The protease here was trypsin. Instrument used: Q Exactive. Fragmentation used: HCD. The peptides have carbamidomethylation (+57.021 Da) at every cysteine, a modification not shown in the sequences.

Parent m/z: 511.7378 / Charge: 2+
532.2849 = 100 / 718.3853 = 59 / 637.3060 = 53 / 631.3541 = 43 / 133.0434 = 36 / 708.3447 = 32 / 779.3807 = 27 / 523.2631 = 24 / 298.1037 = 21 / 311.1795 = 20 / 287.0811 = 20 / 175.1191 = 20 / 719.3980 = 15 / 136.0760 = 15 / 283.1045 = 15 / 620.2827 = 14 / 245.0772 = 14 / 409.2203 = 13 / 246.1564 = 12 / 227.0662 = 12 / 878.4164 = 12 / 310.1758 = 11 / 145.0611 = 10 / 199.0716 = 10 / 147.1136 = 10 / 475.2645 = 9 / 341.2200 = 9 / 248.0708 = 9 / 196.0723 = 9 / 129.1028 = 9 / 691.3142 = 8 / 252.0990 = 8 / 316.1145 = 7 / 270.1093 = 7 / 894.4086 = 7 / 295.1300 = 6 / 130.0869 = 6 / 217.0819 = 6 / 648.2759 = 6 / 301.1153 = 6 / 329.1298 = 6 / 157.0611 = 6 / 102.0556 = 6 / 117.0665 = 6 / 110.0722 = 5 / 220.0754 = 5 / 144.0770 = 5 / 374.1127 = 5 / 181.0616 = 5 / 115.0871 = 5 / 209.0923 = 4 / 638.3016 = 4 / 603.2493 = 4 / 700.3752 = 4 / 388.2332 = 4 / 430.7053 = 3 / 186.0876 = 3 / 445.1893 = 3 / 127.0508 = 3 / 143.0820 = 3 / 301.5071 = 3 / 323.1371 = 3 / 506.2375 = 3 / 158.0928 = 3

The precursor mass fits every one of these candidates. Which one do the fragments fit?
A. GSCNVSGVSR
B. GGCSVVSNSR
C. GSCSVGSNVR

C, which is GSCSVGSNVR. Matches among the b and y ions: 4 for A, 1 for B and 8 for C.

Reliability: 0.99
Assigned peaks: 175.12 = y1, 388.23 = y3, 475.26 = y4, 532.28 = y5, 631.35 = y6, 718.39 = y7, 878.42 = y8, 145.06 = b2, 158.09 = y1-NH3, 700.38 = y7-H2O, 430.71 = y8-H2O++, 127.05 = b2-H2O, 287.08 = b3-H2O, 374.11 = b4-H2O, 117.07 = a2, 133.04 = imm. C(cam)
Apparently also in the isolation window: EDAANNYAR (2+), giving 245.08 = b2, 246.16 = y2, 316.11 = b3, 409.22 = y3, 523.26 = y4, 637.31 = y5, 708.34 = y6, 779.38 = y7, 894.41 = y8